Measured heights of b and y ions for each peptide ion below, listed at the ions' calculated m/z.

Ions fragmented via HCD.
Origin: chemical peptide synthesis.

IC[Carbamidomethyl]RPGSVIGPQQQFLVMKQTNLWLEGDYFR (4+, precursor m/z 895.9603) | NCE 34
175.119 60% [y1];
274.122 13% [b2];
430.223 25% [b3];
485.251 39% [y3];
519.282 26% [b10^2];
647.340 14% [b12^2];
657.299 55% [y5];
671.329 13% [b6];
711.370 17% [b13^2];
770.398 36% [b7];
786.342 73% [y6];
835.420 19% [y13^2];
883.482 62% [b8];
899.426 100% [y7];
940.503 60% [b9];
1080.551 10% [y17^2];
1085.505 60% [y8];
1144.580 15% [y18^2];
1156.583 11% [y29^3];
1165.615 17% [b11];
1198.589 17% [y9];
1272.639 13% [y20^2];
1413.680 14% [y11];
1421.732 12% [b13];
1541.738 10% [y12]

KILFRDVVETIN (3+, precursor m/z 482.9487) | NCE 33
133.061 100% [y1];
242.186 4% [b2];
246.145 3% [y2];
355.270 2% [b3];
387.237 3% [b6^2];
436.771 4% [b7^2];
486.305 8% [b8^2];
550.827 11% [b9^2];
601.351 16% [b10^2];
657.893 1% [b11^2];
773.467 2% [b6];
872.535 2% [b7];
971.604 2% [b8];
1100.646 4% [b9];
1201.694 4% [b10]

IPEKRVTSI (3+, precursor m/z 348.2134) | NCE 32
132.102 30% [y1];
219.134 22% [y2];
352.227 5% [y6^2];
416.748 5% [y7^2];
456.269 5% [b8^2];
465.274 57% [y8^2];
575.351 15% [y5];
703.446 83% [y6];
832.489 100% [y7]

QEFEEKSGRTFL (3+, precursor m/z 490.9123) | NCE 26
132.102 16% [y1];
258.108 6% [b2];
279.170 2% [y2];
340.690 4% [y6^2];
404.737 16% [y7^2];
469.259 42% [y8^2];
533.780 38% [y9^2];
593.341 20% [y5];
607.314 100% [y10^2];
671.836 18% [y11^2];
680.373 69% [y6];
808.468 9% [y7];
937.510 6% [y8]

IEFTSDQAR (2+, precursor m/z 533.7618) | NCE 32
175.119 8% [y1];
243.134 64% [b2];
246.156 2% [y2];
339.164 2% [y6^2];
374.215 13% [y3];
390.202 2% [b3];
412.698 1% [y7^2];
477.220 1% [y8^2];
489.242 6% [y4];
491.250 1% [b4];
576.274 25% [y5];
677.321 35% [y6];
824.390 100% [y7];
953.432 28% [y8]

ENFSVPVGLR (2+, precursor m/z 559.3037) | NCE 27
175.119 1% [y1];
244.093 14% [b2];
271.176 4% [y5^2];
288.203 1% [y2];
320.711 1% [y6^2];
345.224 3% [y3];
391.161 4% [b3];
437.761 1% [y8^2];
444.293 1% [y4];
478.193 2% [b4];
494.782 1% [y9^2];
541.346 100% [y5];
577.262 1% [b5];
640.414 11% [y6];
727.446 24% [y7];
874.515 15% [y8];
988.557 1% [y9]

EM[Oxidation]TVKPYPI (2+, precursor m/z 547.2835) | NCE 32
132.102 7% [y1];
229.155 100% [y2];
277.085 6% [b2];
378.133 3% [b3];
489.271 10% [y4];
617.366 12% [y5];
817.482 11% [y7];
865.412 5% [b7]

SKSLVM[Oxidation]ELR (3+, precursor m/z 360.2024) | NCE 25
175.119 28% [y1];
216.134 17% [b2];
258.163 1% [b5^2];
282.644 13% [y4^2];
288.203 55% [y2];
303.166 7% [b3];
331.681 2% [b6^2];
332.178 11% [y5^2];
388.720 2% [y6^2];
416.250 67% [b4];
417.246 85% [y3];
496.284 10% [y8^2];
515.319 36% [b5];
564.281 100% [y4];
662.354 2% [b6];
663.349 8% [y5];
863.466 2% [y7]

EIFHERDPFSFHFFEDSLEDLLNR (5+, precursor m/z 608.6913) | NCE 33
175.119 19% [y1];
243.134 11% [b2];
289.162 45% [y2];
402.246 100% [y3];
464.220 14% [b7^2];
515.330 42% [y4];
563.932 6% [b13^3];
612.955 7% [b14^3];
630.357 85% [y5];
655.969 9% [b15^3];
656.304 17% [b5];
694.311 24% [b16^3];
723.322 27% [b17^3];
759.400 37% [y6];
771.860 23% [b12^2];
845.394 14% [b13^2];
918.928 7% [b14^2];
927.432 9% [b7];
983.450 9% [b15^2];
1040.963 17% [b16^2];
1084.479 23% [b17^2];
1263.056 5% [b20^2];
1405.654 8% [b11]

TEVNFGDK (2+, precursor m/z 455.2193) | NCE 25
147.113 2% [y1];
231.098 48% [b2];
262.140 2% [y2];
319.161 6% [y3];
330.166 3% [b3];
340.174 2% [y6^2];
404.695 1% [y7^2];
444.209 1% [b4];
466.230 8% [y4];
580.273 26% [y5];
679.341 100% [y6];
808.384 15% [y7]

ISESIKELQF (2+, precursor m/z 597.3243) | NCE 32
166.086 100% [y1];
201.123 71% [b2];
294.145 18% [y2];
330.166 9% [b3];
394.213 3% [b7^2];
407.229 3% [y3];
417.198 28% [b4];
450.755 4% [b8^2];
530.282 10% [b5];
536.271 2% [y4];
658.377 5% [b6];
664.366 68% [y5];
777.451 19% [y6];
787.420 83% [b7];
864.483 45% [y7];
900.504 37% [b8];
993.525 39% [y8];
1028.562 17% [b9];
1080.557 65% [y9]

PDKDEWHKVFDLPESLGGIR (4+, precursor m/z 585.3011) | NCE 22
258.169 2% [y5^2];
301.685 3% [y6^2];
345.224 2% [y3];
402.246 18% [y4];
414.732 11% [y8^2];
504.249 4% [b12^3];
515.330 3% [y5];
536.600 4% [b13^3];
579.614 11% [b14^3];
585.318 100% [y15^3];
602.362 6% [y6];
608.625 6% [b15^3];
646.320 3% [b16^3];
665.327 2% [b17^3];
699.328 1% [b11^2];
715.904 1% [y13^2];
731.405 3% [y7];
755.870 13% [b12^2];
828.457 2% [y8];
868.918 4% [b14^2];
912.434 4% [b15^2]

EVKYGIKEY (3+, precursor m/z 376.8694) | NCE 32
182.081 26% [y1];
276.655 2% [y4^2];
311.124 4% [y2];
439.219 100% [y3];
450.745 6% [y7^2];
474.263 18% [b8^2];
500.279 1% [y8^2];
552.303 9% [y4];
577.298 3% [b5];
609.324 12% [y5];
772.388 5% [y6]